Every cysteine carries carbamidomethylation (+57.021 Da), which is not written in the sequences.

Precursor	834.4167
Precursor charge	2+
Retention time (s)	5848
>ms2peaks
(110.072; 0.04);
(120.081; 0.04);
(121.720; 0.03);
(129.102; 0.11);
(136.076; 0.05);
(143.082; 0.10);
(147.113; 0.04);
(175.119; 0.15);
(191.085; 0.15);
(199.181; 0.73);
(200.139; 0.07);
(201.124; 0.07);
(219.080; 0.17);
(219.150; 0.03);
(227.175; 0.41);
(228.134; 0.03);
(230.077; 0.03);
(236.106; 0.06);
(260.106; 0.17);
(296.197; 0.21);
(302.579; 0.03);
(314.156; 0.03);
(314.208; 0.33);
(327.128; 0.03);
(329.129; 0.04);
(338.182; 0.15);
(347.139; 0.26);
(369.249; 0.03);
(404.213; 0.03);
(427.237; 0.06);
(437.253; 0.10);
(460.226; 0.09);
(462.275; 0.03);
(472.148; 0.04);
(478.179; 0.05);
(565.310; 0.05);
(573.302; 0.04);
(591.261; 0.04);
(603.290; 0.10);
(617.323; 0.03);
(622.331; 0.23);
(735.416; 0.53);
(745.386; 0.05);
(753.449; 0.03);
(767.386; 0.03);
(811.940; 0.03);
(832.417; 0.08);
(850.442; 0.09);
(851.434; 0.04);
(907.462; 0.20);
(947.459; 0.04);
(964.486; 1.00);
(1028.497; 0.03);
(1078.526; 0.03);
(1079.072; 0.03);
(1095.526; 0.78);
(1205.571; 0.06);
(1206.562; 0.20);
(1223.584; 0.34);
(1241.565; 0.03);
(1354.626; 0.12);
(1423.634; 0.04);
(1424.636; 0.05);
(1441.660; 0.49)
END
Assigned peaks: [(175.119, "y1+"), (338.182, "y2+"), (437.253, "y3+"), (565.310, "y4+"), (622.331, "y5+"), (735.416, "y6+"), (850.442, "y7+"), (907.462, "y8+"), (964.486, "y9+"), (1095.526, "y10+"), (1223.584, "y11+"), (1354.626, "y12+"), (1441.660, "y13+"), (227.175, "b2+"), (314.208, "b3+"), (573.302, "b5+"), (947.459, "y9-NH3+"), (1205.571, "y11-H2O+"), (1206.562, "y11-NH3+"), (603.290, "y11-H2O++"), (1423.634, "y13-H2O+"), (1424.636, "y13-NH3+"), (296.197, "b3-H2O+"), (427.237, "b4-H2O+"), (1028.497, "b10-H2O+"), (199.181, "a2+"), (191.085, "internal-SM-CO"), (200.139, "internal-QV-CO"), (201.124, "internal-IS"), (219.080, "internal-SM"), (228.134, "internal-QV"), (230.077, "internal-GGD"), (260.106, "internal-MQ"), (329.129, "internal-SMQ-H2O"), (347.139, "internal-SMQ"), (460.226, "internal-ISMQ"), (478.179, "internal-SMQM"), (136.076, "imm. Y")]
Best candidate: IISMQMGGDLGQVYR (99%)
Theoretical neutral mass: 1666.8171 Da | Mass error: +1.0 ppm | Explained intensity: 88% | Backbone bonds with an ion: 13 of 14 | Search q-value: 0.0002 | Order not fixed by the main ion series: none

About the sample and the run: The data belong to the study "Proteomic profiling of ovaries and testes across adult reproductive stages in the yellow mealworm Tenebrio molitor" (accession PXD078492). The origin of the sample is Tenebrio molitor. Experimental condition: material: ovary; time: 1 days post-eclosion. The protein sample was treated with trypsin for digestion. Peptides were fragmented with HCD and the spectra were recorded on Q Exactive HF.